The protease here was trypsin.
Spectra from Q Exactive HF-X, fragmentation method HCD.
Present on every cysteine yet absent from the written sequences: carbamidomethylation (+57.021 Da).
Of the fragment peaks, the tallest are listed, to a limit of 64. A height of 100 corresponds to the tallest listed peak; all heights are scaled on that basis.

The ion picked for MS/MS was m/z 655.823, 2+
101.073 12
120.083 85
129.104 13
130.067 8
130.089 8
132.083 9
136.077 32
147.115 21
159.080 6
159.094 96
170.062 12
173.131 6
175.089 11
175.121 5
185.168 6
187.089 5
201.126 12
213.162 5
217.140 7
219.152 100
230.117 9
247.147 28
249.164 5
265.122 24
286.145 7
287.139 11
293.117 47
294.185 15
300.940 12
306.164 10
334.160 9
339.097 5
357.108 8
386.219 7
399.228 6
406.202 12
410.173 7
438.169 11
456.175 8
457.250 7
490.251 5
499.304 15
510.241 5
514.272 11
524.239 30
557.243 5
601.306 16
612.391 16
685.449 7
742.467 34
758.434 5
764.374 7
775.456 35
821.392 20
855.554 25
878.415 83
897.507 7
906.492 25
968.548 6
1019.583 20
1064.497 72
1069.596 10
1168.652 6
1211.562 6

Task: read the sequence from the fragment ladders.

The 2+ precursor ion, m/z 655.823, has neutral mass 1309.631 Da.

y ladder as read from the C-terminus, with water plus a proton (19.018) as the base:
y1 147.115: +128.097 = K
y2 294.185: +147.070 = F
y3 457.250: +163.065 = Y
y4 514.272: +57.022 = G
y5 601.306: +87.034 = S
y6 764.374: +163.068 = Y
y7 821.392: +57.018 = G
y8 878.415: +57.023 = G
y9 1064.497: +186.082 = W
y10 1211.562: +147.065 = F
Whole peptide (MH+) minus the last y ion: 99.08 = V

b fragments, read from the N-terminus, starting with one proton (1.007):
b2 247.147: +246.140 = a gap that fits F + V (order open)
b4 490.251: +243.104 = a gap that fits D + K, or D + Q, or E + N, or G + W (order open)

Assigned peptide VFWGGYSGYFK, theoretical mass 1309.613 Da.

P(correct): 0.99
Explained peaks:
120.083 immonium F
129.104 y1-18
130.089 y1-17
136.077 immonium Y
147.115 y1
159.094 immonium W
219.152 a2
247.147 b2
294.185 y2
306.164 FW-28 internal
334.160 FW internal
457.250 y3
490.251 b4
514.272 y4
524.239 y9-17^2+
601.306 y5
764.374 y6
821.392 y7
878.415 y8
1064.497 y9
1211.562 y10